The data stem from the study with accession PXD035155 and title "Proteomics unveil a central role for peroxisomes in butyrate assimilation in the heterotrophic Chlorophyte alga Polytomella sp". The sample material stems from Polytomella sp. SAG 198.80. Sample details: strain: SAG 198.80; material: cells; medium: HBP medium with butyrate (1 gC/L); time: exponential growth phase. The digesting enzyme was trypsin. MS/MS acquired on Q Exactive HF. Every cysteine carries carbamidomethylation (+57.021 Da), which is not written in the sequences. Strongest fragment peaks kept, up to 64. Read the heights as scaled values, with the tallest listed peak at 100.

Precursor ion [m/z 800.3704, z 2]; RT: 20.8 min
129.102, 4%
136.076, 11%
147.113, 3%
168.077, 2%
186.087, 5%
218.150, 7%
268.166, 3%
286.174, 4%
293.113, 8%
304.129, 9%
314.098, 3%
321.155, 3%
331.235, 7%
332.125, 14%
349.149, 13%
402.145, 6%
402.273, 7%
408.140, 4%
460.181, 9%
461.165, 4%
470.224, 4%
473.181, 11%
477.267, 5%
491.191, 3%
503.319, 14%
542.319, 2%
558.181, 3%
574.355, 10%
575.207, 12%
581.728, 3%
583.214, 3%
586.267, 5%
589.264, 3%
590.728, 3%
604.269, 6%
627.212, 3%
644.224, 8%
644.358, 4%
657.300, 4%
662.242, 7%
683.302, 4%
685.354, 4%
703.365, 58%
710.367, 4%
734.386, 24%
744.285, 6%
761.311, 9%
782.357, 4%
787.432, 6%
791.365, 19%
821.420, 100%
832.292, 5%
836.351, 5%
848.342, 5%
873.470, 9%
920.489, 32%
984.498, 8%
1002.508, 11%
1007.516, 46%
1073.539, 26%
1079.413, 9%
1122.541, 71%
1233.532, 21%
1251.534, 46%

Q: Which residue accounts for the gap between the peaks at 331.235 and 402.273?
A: Observed 71.038, residue mass 71.037, matched to alanine (A).

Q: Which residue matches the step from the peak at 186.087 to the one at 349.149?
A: The difference is 163.062, which corresponds to tyrosine (Y), residue mass 163.063.

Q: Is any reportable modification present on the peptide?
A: Negative.

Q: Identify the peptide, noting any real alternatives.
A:
- QGYEDSVSCATALAK - 99%

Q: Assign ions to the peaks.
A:
y_1-H2O	129.102
imm. Y	136.076
y_1	147.113
b_2-H2O	168.077
b_2	186.087
y_2	218.150
internal-TAL-H2O	268.166
internal-TAL	286.174
internal-YE	293.113
a_3	321.155
y_3	331.235
b_3-NH3	332.125
b_3	349.149
y_4	402.273
internal-YED	408.140
b_4-H2O	460.181
b_4-NH3	461.165
y_5	503.319
y_6	574.355
b_5-H2O	575.207
b_6-H2O	662.242
y_7	734.386
b_7-H2O	761.311
precursor-H2O++	791.365
y_8	821.420
b_8-H2O	848.342
y_9	920.489
y_10	1007.516
b_10-H2O	1079.413
y_11	1122.541

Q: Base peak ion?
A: m/z 821.420 = y_8; the last 8 residues (SCATALAK), charge 1+.

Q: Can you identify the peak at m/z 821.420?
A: Assignment for m/z 821.420: y_8, i.e. the last 8 residues (SCATALAK), charge 1+.

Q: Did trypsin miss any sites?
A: None.